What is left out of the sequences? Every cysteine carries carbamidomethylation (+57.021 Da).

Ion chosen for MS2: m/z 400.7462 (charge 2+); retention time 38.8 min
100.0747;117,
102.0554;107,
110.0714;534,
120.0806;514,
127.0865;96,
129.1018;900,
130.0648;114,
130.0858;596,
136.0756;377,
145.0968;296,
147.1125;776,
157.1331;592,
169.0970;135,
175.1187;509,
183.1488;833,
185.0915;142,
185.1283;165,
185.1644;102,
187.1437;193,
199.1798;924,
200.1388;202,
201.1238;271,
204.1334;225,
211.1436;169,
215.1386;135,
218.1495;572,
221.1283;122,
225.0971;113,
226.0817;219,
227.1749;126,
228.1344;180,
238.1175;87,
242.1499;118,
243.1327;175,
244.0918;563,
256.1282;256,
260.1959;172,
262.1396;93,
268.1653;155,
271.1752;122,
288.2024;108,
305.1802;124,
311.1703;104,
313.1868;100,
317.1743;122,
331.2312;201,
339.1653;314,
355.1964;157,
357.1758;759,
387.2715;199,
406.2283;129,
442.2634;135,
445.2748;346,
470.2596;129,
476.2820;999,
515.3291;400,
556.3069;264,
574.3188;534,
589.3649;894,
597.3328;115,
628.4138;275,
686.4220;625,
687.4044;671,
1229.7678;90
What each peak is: y1+ +K at 147.1125 | y2+ +A at 218.1495 | y3+ +L at 331.2312 | y4+ +N at 445.2748 | y5+ +E at 574.3188 | y6+ +L at 687.4044 | b2+ +LL at 227.1749 | b4+ +EN at 470.2596 | y1-H2O+ at 129.1018 | y1-NH3+ at 130.0858 | y2-H2O+ at 200.1388 | y2-NH3+ at 201.1238 | y5-H2O+ at 556.3069 | a2+ at 199.1798 | a4+ at 442.2634 | int(LEN-H2O) at 339.1653 | int(LEN) at 357.1758 | imm(E) at 102.0554
Putative IDs: {"LLENLAK": 0.99}
Chemical formula: C36H65N9O11
Precursor mass error: -3.1 ppm
Backbone bonds with an ion: 6 of 6
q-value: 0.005
Stretches of unproven order: none

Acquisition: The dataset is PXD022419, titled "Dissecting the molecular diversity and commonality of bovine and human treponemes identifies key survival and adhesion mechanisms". Sample details: material: cell pellet. The digesting enzyme was trypsin. Data were collected on Q Exactive.